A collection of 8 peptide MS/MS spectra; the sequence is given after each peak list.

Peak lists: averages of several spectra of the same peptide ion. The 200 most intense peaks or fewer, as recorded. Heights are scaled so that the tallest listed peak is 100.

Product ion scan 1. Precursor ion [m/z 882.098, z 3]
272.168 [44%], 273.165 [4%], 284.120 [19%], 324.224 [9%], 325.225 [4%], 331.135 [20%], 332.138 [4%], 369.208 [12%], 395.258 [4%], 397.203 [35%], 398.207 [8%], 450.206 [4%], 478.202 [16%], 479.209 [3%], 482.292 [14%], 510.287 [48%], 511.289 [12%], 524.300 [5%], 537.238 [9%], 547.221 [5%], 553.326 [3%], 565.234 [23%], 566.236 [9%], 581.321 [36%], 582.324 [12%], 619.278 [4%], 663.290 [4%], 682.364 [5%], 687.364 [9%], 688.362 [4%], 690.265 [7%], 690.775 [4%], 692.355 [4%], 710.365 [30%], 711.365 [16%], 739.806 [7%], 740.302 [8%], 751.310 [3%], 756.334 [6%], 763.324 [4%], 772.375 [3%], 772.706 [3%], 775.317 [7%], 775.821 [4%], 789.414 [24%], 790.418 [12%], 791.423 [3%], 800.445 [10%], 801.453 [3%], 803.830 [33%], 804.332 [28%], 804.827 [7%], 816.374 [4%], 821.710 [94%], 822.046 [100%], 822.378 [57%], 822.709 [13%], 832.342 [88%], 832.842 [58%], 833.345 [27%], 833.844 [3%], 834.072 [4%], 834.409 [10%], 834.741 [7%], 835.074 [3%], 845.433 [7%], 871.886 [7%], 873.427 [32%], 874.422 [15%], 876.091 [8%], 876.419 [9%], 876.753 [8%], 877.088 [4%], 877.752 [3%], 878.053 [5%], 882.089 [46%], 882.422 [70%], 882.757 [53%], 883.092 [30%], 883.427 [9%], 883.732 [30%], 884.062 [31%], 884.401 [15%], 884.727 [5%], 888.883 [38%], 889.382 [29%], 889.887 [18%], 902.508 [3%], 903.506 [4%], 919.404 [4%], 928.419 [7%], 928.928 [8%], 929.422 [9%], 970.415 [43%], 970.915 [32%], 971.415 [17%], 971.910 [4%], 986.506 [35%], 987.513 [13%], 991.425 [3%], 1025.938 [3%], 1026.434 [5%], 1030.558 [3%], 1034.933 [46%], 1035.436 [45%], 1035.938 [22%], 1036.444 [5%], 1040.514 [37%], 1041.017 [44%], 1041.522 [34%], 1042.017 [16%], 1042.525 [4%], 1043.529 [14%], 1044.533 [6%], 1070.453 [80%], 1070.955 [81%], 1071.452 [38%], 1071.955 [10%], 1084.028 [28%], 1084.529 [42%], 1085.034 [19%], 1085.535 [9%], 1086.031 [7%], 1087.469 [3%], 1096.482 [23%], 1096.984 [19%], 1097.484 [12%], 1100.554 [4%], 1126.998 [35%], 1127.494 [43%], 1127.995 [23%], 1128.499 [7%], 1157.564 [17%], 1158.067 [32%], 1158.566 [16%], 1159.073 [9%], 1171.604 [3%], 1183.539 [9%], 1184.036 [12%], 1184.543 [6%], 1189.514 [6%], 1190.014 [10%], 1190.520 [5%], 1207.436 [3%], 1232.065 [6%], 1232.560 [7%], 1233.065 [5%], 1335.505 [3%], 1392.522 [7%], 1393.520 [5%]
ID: SGWFSPTSQEEGHALQIPEFLQR
Estimated probability: 90%
Alternative assignments: n/a
Matched peaks:
  331.14 b3
  332.14 b3 isotope
  450.21 a4
  478.20 b4
  479.21 b4 isotope
  537.24 a5
  547.22 b5-H2O
  565.23 b5
  566.24 b5 isotope
  692.36 y5
  751.31 b14²⁺
  763.32 b7
  772.38 y6-NH3
  789.41 y6
  790.42 y6 isotope
  791.42 y6 2nd isotope
  832.34 b8-H2O
  833.35 b8-H2O isotope
  834.07 y21³⁺
  834.41 y21³⁺ isotope
  834.74 y21³⁺ 2nd isotope
  835.07 y21³⁺ 3rd isotope
  871.89 b16²⁺
  876.09 p-H2O³⁺
  876.42 p-H2O³⁺ isotope
  876.75 p-H2O³⁺ 2nd isotope
  877.09 p-H2O³⁺ 3rd isotope
  882.09 p³⁺
  882.42 p³⁺ isotope
  882.76 p³⁺ 2nd isotope
  883.09 p³⁺ 3rd isotope
  902.51 y7
  903.51 y7 isotope
  919.40 b17-H2O²⁺
  928.42 b17²⁺
  928.93 b17²⁺ isotope
  929.42 b17²⁺ 2nd isotope
  1030.56 y8
  1040.51 y18²⁺
  1041.02 y18²⁺ isotope
  1041.52 y18²⁺ 2nd isotope
  1042.02 y18²⁺ 3rd isotope
  1084.03 y19²⁺
  1084.53 y19²⁺ isotope
  1085.03 y19²⁺ 2nd isotope
  1085.54 y19²⁺ 3rd isotope
  1157.56 y20²⁺
  1158.07 y20²⁺ isotope
  1158.57 y20²⁺ 2nd isotope
  1159.07 y20²⁺ 3rd isotope

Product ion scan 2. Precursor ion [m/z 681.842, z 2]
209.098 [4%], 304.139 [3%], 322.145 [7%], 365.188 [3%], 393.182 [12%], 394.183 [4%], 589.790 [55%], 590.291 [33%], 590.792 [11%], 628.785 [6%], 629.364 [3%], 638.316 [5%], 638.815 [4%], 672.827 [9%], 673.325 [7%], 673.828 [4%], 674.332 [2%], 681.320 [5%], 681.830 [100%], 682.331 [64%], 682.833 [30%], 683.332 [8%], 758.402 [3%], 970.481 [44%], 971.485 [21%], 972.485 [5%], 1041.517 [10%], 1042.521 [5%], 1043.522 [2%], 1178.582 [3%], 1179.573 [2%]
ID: SPHAPDEAAAAVAR
Estimated probability: 90%
Alternative assignments: n/a
Matched peaks:
  209.10 int(HA)
  304.14 b3-H2O
  322.15 b3
  365.19 a4
  393.18 b4
  394.18 b4 isotope
  589.79 y12²⁺
  590.29 y12²⁺ isotope
  590.79 y12²⁺ 2nd isotope
  629.36 y7
  638.32 y13²⁺
  638.82 y13²⁺ isotope
  672.83 p-H2O²⁺
  673.33 p-H2O²⁺ isotope
  673.83 p-H2O²⁺ 2nd isotope
  674.33 p-H2O²⁺ 3rd isotope
  681.83 p²⁺
  682.33 p²⁺ isotope
  682.83 p²⁺ 2nd isotope
  683.33 p²⁺ 3rd isotope
  758.40 y8
  970.48 y10
  971.49 y10 isotope
  972.49 y10 2nd isotope
  1041.52 y11
  1042.52 y11 isotope
  1043.52 y11 2nd isotope
  1178.58 y12
  1179.57 y12 isotope

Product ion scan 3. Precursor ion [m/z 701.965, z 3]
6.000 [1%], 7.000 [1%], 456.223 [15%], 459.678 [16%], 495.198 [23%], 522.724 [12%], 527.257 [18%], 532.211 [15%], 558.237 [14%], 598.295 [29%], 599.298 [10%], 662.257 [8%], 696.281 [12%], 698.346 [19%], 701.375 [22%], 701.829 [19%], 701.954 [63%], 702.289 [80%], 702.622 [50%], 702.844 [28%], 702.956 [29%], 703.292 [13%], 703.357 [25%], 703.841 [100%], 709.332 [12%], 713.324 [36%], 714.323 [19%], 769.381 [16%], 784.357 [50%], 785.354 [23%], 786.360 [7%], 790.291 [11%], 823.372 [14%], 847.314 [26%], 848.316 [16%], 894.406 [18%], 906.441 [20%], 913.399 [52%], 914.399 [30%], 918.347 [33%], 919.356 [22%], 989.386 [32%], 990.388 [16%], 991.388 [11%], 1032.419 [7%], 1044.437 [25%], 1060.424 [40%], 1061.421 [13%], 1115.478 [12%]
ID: RMEDEEGAAAMEADAAHSGR
Estimated probability: 99%
Alternative assignments: n/a
Matched peaks:
  456.22 y4
  459.68 b8²⁺
  495.20 b9²⁺
  522.72 y10²⁺
  527.26 y5
  532.21 b4
  558.24 y11²⁺
  598.30 y6
  599.30 y6 isotope
  696.28 b13²⁺
  701.95 p³⁺
  702.29 p³⁺ isotope
  702.62 p³⁺ 2nd isotope
  702.96 p³⁺ 3rd isotope
  713.32 y7
  714.32 y7 isotope
  784.36 y8
  785.35 y8 isotope
  786.36 y8 2nd isotope
  790.29 b6
  847.31 b7
  848.32 b7 isotope
  913.40 y9
  914.40 y9 isotope
  918.35 b8
  919.36 b8 isotope
  989.39 b9
  990.39 b9 isotope
  991.39 b9 2nd isotope
  1032.42 a10
  1044.44 y10
  1060.42 b10
  1061.42 b10 isotope
  1115.48 y11

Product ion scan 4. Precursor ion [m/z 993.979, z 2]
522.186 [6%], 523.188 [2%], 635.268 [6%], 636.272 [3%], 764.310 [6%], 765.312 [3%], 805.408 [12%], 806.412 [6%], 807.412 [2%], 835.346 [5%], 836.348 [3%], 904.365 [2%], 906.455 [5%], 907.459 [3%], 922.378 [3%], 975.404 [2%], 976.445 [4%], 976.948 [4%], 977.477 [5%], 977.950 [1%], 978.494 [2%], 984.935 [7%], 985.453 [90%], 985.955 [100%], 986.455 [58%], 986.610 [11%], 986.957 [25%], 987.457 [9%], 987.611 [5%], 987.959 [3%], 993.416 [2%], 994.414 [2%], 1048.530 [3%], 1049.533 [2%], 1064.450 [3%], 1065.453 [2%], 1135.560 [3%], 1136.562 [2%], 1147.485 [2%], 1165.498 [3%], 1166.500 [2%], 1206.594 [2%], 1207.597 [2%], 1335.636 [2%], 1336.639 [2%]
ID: QHSGEIEASAATPYELQR
Estimated probability: 90%
Alternative assignments: n/a
Matched peaks:
  522.19 b5-NH3
  523.19 b5-NH3 isotope
  635.27 b6-NH3
  636.27 b6-NH3 isotope
  764.31 b7-NH3
  765.31 b7-NH3 isotope
  805.41 y6
  806.41 y6 isotope
  807.41 y6 2nd isotope
  835.35 b8-NH3
  836.35 b8-NH3 isotope
  906.46 y7
  907.46 y7 isotope
  922.38 b9-NH3
  985.45 p-NH3²⁺
  985.96 p-NH3²⁺ isotope
  986.46 p-NH3²⁺ 2nd isotope
  986.96 p-NH3²⁺ 3rd isotope
  1048.53 y9
  1049.53 y9 isotope
  1064.45 b11-NH3
  1065.45 b11-NH3 isotope
  1135.56 y10
  1136.56 y10 isotope
  1165.50 b12-NH3
  1166.50 b12-NH3 isotope
  1206.59 y11
  1207.60 y11 isotope
  1335.64 y12
  1336.64 y12 isotope

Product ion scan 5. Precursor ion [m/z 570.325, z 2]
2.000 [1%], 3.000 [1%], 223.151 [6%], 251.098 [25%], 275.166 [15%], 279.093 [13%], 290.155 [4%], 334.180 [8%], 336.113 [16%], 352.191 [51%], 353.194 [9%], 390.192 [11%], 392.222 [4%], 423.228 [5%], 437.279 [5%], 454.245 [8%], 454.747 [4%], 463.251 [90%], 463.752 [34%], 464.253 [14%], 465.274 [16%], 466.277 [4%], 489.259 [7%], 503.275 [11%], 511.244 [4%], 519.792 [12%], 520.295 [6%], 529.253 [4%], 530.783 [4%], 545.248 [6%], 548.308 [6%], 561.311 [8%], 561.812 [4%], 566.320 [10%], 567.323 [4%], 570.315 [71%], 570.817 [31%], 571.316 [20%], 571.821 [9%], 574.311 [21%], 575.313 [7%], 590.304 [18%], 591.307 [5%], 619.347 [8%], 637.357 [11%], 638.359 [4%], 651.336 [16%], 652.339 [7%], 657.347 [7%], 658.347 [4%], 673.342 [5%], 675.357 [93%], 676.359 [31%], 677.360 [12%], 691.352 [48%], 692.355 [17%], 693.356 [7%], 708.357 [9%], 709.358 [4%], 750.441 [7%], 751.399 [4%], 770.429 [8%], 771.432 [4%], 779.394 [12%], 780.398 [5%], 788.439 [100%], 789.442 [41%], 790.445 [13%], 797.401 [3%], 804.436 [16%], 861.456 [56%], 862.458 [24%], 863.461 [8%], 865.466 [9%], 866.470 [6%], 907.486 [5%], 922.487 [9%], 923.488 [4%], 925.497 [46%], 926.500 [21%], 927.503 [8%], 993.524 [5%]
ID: TLHLTALDGAK
Estimated probability: 99%
Alternative assignments: n/a
Matched peaks:
  275.17 y3
  334.18 b3-H2O
  352.19 b3
  353.19 b3 isotope
  390.19 y4
  423.23 int(HLTA)
  437.28 a4
  454.25 y9-H2O²⁺
  454.75 y9-H2O²⁺ isotope
  463.25 y9²⁺
  463.75 y9²⁺ isotope
  464.25 y9²⁺ 2nd isotope
  465.27 b4
  466.28 b4 isotope
  503.28 y5
  519.79 y10²⁺
  520.30 y10²⁺ isotope
  548.31 b5-H2O
  561.31 p-H2O²⁺
  561.81 p-H2O²⁺ isotope
  566.32 b5
  567.32 b5 isotope
  570.32 p²⁺
  570.82 p²⁺ isotope
  571.32 p²⁺ 2nd isotope
  571.82 p²⁺ 3rd isotope
  574.31 y6
  575.31 y6 isotope
  619.35 b6-H2O
  637.36 b6
  638.36 b6 isotope
  657.35 y7-H2O
  658.35 y7-H2O isotope
  675.36 y7
  676.36 y7 isotope
  677.36 y7 2nd isotope
  750.44 b7
  770.43 y8-H2O
  771.43 y8-H2O isotope
  788.44 y8
  789.44 y8 isotope
  790.45 y8 2nd isotope
  865.47 b8
  866.47 b8 isotope
  907.49 y9-H2O
  922.49 b9
  923.49 b9 isotope
  925.50 y9
  926.50 y9 isotope
  927.50 y9 2nd isotope
  993.52 b10

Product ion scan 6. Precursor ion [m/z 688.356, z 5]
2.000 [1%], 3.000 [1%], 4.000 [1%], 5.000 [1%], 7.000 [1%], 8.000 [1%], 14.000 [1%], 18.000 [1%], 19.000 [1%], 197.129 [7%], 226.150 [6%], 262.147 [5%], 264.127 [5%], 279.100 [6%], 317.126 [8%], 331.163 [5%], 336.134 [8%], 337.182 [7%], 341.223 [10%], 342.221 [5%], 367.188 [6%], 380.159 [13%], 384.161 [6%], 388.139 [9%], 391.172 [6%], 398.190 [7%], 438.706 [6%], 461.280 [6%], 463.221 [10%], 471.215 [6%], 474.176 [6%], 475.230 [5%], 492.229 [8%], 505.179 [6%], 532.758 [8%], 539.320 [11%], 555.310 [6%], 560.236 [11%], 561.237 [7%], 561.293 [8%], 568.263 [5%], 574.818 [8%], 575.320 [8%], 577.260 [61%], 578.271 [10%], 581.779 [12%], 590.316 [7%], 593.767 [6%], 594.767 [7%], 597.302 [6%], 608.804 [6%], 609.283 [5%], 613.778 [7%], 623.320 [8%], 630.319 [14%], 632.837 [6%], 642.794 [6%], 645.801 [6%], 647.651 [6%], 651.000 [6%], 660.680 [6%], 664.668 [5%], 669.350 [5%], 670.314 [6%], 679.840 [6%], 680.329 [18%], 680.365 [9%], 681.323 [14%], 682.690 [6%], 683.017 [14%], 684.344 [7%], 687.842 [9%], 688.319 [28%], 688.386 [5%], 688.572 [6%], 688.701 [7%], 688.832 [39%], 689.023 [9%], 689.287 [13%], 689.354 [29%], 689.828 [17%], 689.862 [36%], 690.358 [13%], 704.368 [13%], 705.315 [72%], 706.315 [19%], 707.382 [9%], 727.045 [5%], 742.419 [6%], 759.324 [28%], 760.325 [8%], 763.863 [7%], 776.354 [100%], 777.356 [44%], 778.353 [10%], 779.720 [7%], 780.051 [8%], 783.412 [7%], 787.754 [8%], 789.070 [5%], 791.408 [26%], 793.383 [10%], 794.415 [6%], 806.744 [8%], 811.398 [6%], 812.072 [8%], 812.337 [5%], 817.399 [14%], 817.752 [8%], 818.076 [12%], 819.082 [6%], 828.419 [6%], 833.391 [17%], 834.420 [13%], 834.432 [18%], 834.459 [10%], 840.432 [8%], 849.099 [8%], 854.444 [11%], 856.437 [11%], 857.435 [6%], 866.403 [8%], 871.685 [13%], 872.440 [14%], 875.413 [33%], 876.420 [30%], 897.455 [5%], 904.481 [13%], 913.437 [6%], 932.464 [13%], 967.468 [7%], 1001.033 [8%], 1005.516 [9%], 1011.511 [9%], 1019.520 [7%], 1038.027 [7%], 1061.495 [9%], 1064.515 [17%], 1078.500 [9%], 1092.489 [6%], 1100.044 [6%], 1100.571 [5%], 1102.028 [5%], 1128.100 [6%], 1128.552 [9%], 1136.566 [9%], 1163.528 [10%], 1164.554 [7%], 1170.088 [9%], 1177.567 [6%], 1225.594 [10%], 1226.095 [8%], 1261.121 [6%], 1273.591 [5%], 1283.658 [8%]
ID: PVSTAVEGLEKPSEKPTQAIGTGDGIVAQNNSSR
Estimated probability: 90%
Alternative assignments: n/a
Matched peaks:
  197.13 b2
  262.15 y2
  331.16 y3-H2O
  367.19 b4-H2O
  380.16 y7-NH3²⁺
  463.22 y4
  555.31 b6
  560.24 y5-NH3
  561.24 y5-NH3 isotope
  577.26 y5
  578.27 y5 isotope
  609.28 y12²⁺
  684.34 b7
  705.32 y6
  706.32 y6 isotope
  707.38 b21³⁺
  759.32 y7-NH3
  760.33 y7-NH3 isotope
  776.35 y7
  777.36 y7 isotope
  778.35 y7 2nd isotope
  817.40 b25³⁺
  854.44 b9
  875.41 y8
  876.42 y8 isotope
  1102.03 b22-H2O²⁺
  1225.59 b25²⁺
  1226.10 b25²⁺ isotope
  1273.59 b26-NH3²⁺
  1283.66 y25-H2O²⁺

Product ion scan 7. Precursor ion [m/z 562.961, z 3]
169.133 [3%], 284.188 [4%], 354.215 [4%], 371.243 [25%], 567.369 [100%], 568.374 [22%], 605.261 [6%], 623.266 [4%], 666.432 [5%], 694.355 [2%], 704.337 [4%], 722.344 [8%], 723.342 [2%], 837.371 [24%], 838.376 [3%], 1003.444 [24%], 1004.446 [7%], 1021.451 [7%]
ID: SPTSSYVDPSVPVPVR
Estimated probability: 90%
Alternative assignments: n/a
Matched peaks:
  284.19 y5²⁺
  354.22 y3-NH3
  371.24 y3
  567.37 y5
  568.37 y5 isotope
  605.26 b6-H2O
  623.27 b6
  666.43 y6
  694.36 a7
  704.34 b7-H2O
  722.34 b7
  723.34 b7 isotope
  837.37 b8
  838.38 b8 isotope
  1003.44 b10-H2O
  1004.45 b10-H2O isotope
  1021.45 b10

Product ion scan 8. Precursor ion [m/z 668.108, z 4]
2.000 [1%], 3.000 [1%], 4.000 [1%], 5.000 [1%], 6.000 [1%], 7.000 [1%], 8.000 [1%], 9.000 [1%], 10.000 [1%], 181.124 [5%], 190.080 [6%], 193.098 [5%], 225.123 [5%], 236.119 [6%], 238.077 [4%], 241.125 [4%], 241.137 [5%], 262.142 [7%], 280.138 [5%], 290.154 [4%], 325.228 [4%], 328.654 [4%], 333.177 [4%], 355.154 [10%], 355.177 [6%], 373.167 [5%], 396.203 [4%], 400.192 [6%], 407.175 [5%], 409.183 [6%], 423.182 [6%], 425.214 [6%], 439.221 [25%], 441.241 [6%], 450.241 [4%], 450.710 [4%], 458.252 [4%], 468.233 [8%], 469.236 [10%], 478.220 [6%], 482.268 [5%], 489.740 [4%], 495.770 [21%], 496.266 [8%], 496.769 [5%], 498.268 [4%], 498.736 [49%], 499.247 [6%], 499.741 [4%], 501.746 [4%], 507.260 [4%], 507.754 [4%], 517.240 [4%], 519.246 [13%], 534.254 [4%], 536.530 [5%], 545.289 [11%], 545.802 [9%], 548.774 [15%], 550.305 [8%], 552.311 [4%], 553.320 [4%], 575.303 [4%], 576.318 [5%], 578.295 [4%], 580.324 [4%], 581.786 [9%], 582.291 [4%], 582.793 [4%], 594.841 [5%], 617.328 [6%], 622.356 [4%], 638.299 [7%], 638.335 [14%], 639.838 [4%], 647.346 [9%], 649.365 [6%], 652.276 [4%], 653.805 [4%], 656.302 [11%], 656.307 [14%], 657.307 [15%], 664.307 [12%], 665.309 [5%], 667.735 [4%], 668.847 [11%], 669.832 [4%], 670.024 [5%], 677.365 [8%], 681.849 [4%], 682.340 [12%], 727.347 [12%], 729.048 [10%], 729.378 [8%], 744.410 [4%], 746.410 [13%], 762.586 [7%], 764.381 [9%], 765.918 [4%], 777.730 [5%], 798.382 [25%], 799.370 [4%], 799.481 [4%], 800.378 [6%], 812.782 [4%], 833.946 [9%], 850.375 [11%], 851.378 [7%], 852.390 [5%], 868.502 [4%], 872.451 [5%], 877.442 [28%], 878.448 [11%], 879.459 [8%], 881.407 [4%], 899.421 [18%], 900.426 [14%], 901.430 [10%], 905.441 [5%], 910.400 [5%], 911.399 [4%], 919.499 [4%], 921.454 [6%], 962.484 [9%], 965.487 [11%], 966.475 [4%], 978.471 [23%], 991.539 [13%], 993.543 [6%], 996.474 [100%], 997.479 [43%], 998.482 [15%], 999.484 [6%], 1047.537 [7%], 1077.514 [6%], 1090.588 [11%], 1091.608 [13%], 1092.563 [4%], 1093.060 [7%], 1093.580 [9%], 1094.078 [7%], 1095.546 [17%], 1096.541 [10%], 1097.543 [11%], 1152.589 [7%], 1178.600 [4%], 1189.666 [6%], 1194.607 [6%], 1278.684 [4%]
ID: SLN(deam)GLPVFPHVAEIVVPTAAHWADK
Estimated probability: 99%
Alternative assignments: n/a
Matched peaks:
  262.14 y2
  280.14 int(AAH)
  328.65 y5²⁺
  333.18 y3
  355.15 b4-H2O
  355.18 y6-H2O²⁺
  373.17 b4
  441.24 int(PVFP)
  468.23 b5-H2O
  489.74 y9-H2O²⁺
  498.74 y9²⁺
  519.25 y4
  534.25 int(PHVAE)
  578.30 int(PVFPH)
  617.33 b12²⁺
  638.30 y5-H2O
  647.35 int(PHVAEI)
  656.31 y5
  664.31 int(PTAAHW)
  665.31 int(PTAAHW) isotope
  677.37 int(PVFPHV)
  681.85 b13²⁺
  727.35 y6
  798.38 y7
  872.45 y16²⁺
  881.41 y8-H2O
  899.42 y8
  900.43 y8 isotope
  901.43 y8 2nd isotope
  978.47 y9-H2O
  996.47 y9
  997.48 y9 isotope
  998.48 y9 2nd isotope
  999.48 y9 3rd isotope
  1077.51 y10-H2O
  1092.56 y20²⁺
  1093.06 y20²⁺ isotope
  1093.58 y20²⁺ 2nd isotope
  1094.08 y20²⁺ 3rd isotope
  1095.55 y10
  1096.54 y10 isotope
  1097.54 y10 2nd isotope
  1194.61 y11

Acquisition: The sample material stems from Zea mays. Peptides were fragmented with CID.